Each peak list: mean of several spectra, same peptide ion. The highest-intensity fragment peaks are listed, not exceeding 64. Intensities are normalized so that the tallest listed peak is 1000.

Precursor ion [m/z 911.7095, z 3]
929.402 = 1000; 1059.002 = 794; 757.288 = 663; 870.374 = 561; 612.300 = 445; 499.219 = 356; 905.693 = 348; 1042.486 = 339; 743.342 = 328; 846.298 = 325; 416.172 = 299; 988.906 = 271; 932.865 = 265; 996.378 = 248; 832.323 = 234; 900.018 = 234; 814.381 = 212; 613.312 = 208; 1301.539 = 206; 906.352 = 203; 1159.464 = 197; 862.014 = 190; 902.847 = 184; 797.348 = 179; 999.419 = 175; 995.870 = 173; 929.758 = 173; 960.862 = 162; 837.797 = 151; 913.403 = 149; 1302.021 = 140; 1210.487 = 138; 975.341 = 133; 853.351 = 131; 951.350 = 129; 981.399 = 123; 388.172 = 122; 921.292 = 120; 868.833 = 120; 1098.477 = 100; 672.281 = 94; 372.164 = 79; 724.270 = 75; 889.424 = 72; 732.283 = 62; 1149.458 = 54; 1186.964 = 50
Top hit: GEQTPDELEM(+15.99)EDGDEIDAMLHQTGG
Posterior probability: 0.90
Mods: oxidation on M10; Chemical formula: C109H169N29O49S2; Backbone bonds with an ion: 11 of 24; Order not fixed by the main ion series: G1-T4, P5-E7, M10-D12, G13-E15, H21-G25
Peak identities:
499.219	y5
612.300	y6
743.342	y7
814.381	y8
929.402	y9
1042.486	y10
672.281	y13(2+)
988.906	y18(2+)
1159.464	y21(2+)
416.172	b4
757.288	b7
870.374	b8
999.419	b9
797.348	y8-NH3
853.351	b8-NH3
981.399	b9-H2O
388.172	a4
905.693	precursor-H2O(3+)
613.312	y6 13C

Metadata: The biological material was derived from Zea mays. Fragmented using CID.